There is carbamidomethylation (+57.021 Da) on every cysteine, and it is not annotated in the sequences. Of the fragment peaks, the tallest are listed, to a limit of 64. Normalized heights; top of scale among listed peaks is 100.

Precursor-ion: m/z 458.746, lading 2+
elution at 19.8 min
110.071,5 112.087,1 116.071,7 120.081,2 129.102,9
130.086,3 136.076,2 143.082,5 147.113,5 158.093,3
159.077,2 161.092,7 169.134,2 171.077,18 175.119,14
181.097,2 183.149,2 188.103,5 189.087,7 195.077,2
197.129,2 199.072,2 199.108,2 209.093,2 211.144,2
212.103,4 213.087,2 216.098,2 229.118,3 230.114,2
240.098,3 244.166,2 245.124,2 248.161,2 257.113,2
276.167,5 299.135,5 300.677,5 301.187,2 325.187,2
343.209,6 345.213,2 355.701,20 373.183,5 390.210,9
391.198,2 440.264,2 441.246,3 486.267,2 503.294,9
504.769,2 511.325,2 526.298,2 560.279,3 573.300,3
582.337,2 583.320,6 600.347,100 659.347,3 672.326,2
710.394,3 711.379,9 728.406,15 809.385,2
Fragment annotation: y1 (175.119), y2 (276.167), y3 (390.210), y4 (503.294), y5 (600.347), y5²⁺ (300.677), y6 (728.406), b2 (189.087), y1-NH3 (158.093), y3-NH3 (373.183), y4-NH3 (486.267), y5-H2O (582.337), y5-NH3 (583.320), y6-H2O (710.394), y6-NH3 (711.379), y6-H2O²⁺ (355.701), b2-H2O (171.077), b3-H2O (299.135), a2 (161.092), internal PL-CO (183.149), internal NT-CO (188.103), internal PL (211.144), internal TQ-H2O (212.103), internal NT (216.098), internal TQ (230.114), internal PLN (325.187), imm R-NH3 (112.087)
Proposed peptide: STQPLNTR
How sure: near certain, 99%
Mods: none | Formula: C37H65N13O14 | Intensity explained: 72% | Cleavages seen: 6 of 7 | Protein's organism: Homo sapiens | Precursor neutral mass: 915.477 Da

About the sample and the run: Sampled organism(s): Homo sapiens. Sample details: clinical group: histologically normal; time: adult; material: natural killer cells; extract: SDS-PAGE gel protein fractionation; method: gel fractionation, LTQ Orbitrap Elite; fraction: 06. Peptides were generated by digestion with trypsin. Fragmentation used: HCD.